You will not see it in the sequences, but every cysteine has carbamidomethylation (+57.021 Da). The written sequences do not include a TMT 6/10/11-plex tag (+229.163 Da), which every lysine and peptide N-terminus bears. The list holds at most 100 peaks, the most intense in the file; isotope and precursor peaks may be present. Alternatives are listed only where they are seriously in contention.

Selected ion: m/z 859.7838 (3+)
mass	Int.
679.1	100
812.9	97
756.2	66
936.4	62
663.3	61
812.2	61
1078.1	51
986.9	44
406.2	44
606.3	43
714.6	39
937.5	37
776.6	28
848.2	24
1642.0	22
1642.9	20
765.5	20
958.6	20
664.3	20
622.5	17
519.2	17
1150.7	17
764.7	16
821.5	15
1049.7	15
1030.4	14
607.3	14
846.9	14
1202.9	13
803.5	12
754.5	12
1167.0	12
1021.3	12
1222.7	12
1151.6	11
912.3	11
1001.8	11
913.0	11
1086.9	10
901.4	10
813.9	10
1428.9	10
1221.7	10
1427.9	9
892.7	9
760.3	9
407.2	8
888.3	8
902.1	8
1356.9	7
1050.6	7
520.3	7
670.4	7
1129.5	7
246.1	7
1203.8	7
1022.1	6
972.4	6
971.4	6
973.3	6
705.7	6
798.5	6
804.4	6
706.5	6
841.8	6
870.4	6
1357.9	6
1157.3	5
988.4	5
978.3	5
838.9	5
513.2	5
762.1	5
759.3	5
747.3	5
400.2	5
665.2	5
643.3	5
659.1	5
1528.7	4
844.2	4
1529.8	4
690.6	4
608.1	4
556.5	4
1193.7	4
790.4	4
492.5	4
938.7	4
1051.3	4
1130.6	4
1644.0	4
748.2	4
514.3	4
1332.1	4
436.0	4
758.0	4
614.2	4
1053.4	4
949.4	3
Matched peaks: 246.1 y2, 400.2 b2, 406.2 y3, 407.2 y3 isotope, 519.2 y4, 520.3 y4 isotope, 606.3 y5, 607.3 y5 isotope, 622.5 b10^2+, 643.3 b4, 663.3 y6, 664.3 y6 isotope, 679.1 b11^2+, 714.6 b12^2+, 756.2 b13-H2O^2+, 776.6 y7, 821.5 b14^2+, 870.4 b7-H2O, 888.3 b7, 892.7 b15-H2O^2+, 901.4 b15^2+, 936.4 y8, 937.5 y8 isotope, 986.9 b17^2+, 1001.8 b8, 1021.3 b18-H2O^2+, 1030.4 b18^2+, 1049.7 y9, 1050.6 y9 isotope, 1086.9 b19^2+, 1129.5 b9, 1130.6 b9 isotope, 1150.7 y10, 1151.6 y10 isotope, 1167.0 b20^2+, 1221.7 y11, 1356.9 b11, 1357.9 b11 isotope, 1427.9 b12, 1428.9 b12 isotope, 1528.7 b13, 1529.8 b13 isotope, 1642.0 b14, 1642.9 b14 isotope
Top hit: LGDQSGTIQNLATICLGSLCAR [0.99]
Mods: only the fixed ones
Elemental formula: C104[13C]4H186N31[15N]O36S2
Calculated mass: 2576.3253 Da
Precursor mass error: +1.6 ppm
Share of listed intensity explained: 60%
Protein match: Cullin-associated NEDD8-dissociated protein 1 (PAPYR_1660, A0ABQ8UUC3)
Precursor neutral mass: 2576.330 Da

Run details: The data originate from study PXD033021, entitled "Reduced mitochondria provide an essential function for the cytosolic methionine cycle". The sample comes from Paratrimastix pyriformis. Sample details: material: cells; tmt channels: differential centrifugation subcellular fractions (LOPIT). Enzyme: trypsin. Instrument = Orbitrap Fusion; fragmentation = CID. MS2 resolution: low (0.5 m/z tolerance).